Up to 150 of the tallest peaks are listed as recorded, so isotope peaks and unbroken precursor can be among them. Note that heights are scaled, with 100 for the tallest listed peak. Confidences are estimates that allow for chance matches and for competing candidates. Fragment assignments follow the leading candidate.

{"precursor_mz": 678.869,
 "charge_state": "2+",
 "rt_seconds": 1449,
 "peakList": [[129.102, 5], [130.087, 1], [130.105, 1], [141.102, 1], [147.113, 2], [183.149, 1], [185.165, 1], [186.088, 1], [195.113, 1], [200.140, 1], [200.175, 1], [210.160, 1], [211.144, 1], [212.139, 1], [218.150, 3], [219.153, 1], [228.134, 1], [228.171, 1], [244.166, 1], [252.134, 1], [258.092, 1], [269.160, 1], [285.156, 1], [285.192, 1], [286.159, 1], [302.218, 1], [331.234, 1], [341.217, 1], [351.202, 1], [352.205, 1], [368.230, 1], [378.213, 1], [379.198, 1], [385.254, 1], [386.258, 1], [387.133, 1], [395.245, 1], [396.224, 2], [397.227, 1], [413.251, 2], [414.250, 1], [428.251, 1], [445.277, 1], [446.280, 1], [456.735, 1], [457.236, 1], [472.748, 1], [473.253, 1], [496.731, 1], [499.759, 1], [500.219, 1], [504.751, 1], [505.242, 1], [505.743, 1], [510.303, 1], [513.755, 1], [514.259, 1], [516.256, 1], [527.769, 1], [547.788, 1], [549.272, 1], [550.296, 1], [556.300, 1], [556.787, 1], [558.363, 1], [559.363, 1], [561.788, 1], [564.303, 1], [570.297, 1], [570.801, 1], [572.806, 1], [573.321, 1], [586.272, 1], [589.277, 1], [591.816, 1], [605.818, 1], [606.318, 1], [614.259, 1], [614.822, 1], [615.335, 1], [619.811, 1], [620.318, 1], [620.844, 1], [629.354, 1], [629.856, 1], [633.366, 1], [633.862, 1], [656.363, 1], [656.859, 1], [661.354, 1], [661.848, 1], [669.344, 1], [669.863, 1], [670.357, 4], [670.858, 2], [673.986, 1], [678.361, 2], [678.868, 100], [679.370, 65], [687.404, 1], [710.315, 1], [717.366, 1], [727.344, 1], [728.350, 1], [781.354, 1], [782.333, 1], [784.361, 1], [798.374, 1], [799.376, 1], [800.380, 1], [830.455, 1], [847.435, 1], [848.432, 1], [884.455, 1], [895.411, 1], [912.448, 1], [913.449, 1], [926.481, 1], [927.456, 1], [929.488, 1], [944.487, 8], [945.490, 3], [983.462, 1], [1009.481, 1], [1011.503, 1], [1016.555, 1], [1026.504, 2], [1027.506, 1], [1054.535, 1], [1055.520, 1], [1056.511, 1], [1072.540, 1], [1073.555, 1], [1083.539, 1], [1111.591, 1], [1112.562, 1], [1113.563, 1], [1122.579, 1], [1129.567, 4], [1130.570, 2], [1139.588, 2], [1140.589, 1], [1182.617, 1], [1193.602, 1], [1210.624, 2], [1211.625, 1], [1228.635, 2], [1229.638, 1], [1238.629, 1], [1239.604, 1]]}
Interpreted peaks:
129.102 → y1-H2O
130.087 → y1-NH3
130.105 → y1-H2O M+1
147.113 → y1
186.088 → int GQ
200.140 → y2-H2O
200.175 → a2
210.160 → b2-H2O
211.144 → b2-NH3
218.150 → y2
219.153 → y2 M+1
228.134 → int LN
228.171 → b2
258.092 → int PC(+57.02)
285.156 → int VGQ
285.192 → b3
286.159 → int VGQ M+1
331.234 → y3
385.254 → a4
386.258 → a4 M+1
387.133 → int PC(+57.02)E
396.224 → b4-NH3
397.227 → b4-NH3 M+1
413.251 → b4
428.251 → y4-NH3
445.277 → y4
446.280 → y4 M+1
456.735 → b8²⁺
457.236 → b8²⁺ M+1
472.748 → y8²⁺
473.253 → y8²⁺ M+1
500.219 → int PC(+57.02)EL
504.751 → b9-H2O²⁺
505.242 → b9-NH3²⁺
505.743 → b9-NH3²⁺ M+1
510.303 → b5
513.755 → b9²⁺
514.259 → b9²⁺ M+1
527.769 → y9-H2O²⁺
558.363 → y5
559.363 → y5 M+1
561.788 → b10-NH3²⁺
570.297 → b10²⁺
570.801 → b10²⁺ M+1
605.818 → b11²⁺
606.318 → b11²⁺ M+1
614.259 → int PC(+57.02)ELN
614.822 → y11²⁺
669.863 → prec-H2O²⁺
670.357 → prec-NH3²⁺
670.858 → prec-NH3²⁺ M+1
678.868 → prec²⁺
679.370 → prec²⁺ M+1
687.404 → y6
727.344 → int PC(+57.02)ELNI
728.350 → int PC(+57.02)ELNI M+1
799.376 → b7
800.380 → b7 M+1
847.435 → y7
848.432 → y7 M+1
926.481 → y8-H2O
927.456 → y8-NH3
944.487 → y8
945.490 → y8 M+1
1009.481 → b9-NH3
1026.504 → b9
1027.506 → b9 M+1
1054.535 → y9-H2O
1055.520 → y9-NH3
1072.540 → y9
1111.591 → a10
1129.567 → y10
1130.570 → y10 M+1
1139.588 → b10
1140.589 → b10 M+1
1193.602 → b11-NH3
1210.624 → b11
1211.625 → b11 M+1
1228.635 → y11
1229.638 → y11 M+1
Interpretation: KVGQPC(+57.02)ELNIAK (confident)
Modifications: carbamidomethylation on C6 | Elemental formula: C58H101N17O18S | Explained intensity: 94% | Bond coverage: 11 of 11 | Observed mass: 1355.723 Da | Residues whose order the peaks leave open: none
Probable second peptide in the scan: VLQSVLKQGC(+57.02)PK/2 at m/z 678.89, with y2 244.166, b3 341.217, y5 589.277, y7 830.455, y9 1016.555

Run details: Ion dissociation was performed by HCD. Sample: chemically synthesised peptides.